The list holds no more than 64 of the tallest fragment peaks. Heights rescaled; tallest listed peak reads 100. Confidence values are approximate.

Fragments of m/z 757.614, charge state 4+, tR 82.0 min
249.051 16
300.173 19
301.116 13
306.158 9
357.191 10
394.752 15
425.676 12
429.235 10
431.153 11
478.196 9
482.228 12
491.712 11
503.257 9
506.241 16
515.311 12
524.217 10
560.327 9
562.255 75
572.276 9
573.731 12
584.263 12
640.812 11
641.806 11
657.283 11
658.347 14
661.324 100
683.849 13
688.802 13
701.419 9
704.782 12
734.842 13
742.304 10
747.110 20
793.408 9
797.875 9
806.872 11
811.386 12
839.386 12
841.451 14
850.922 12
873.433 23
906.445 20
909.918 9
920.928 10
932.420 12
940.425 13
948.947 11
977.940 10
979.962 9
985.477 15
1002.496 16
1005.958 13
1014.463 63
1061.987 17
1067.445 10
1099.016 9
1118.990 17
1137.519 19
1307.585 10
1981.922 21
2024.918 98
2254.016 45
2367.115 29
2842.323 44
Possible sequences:
- GQDLWGVTDHEFGHIWFPMIVGSNER (0.90)
Formula: C138H195N37O39S | Monoisotopic mass: 3026.4134 Da | Matched intensity: 33% | Backbone bonds with an ion: 8 of 25 | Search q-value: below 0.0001 | Residues the ladder does not order: G1-Q2, L4-G13, H14-F17, G22-R26
Interpreted peaks:
y6 661.324
y5 562.255
b19 2254.016
y24 2842.323
b20 2367.115
b19-NH3++ 1118.990
b18++ 1061.987
y9 1002.496
y9-NH3 985.477
b3 301.116
internal LWG 357.191
y13++ 793.408

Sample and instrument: Organism: Flavobacterium johnsoniae. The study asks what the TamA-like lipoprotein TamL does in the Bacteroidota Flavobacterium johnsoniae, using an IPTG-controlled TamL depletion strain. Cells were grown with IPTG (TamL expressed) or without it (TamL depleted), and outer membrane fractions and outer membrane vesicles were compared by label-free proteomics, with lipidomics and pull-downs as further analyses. Sample conditions: medium: CYE medium. Digest: trypsin. Run on timsTOF Pro.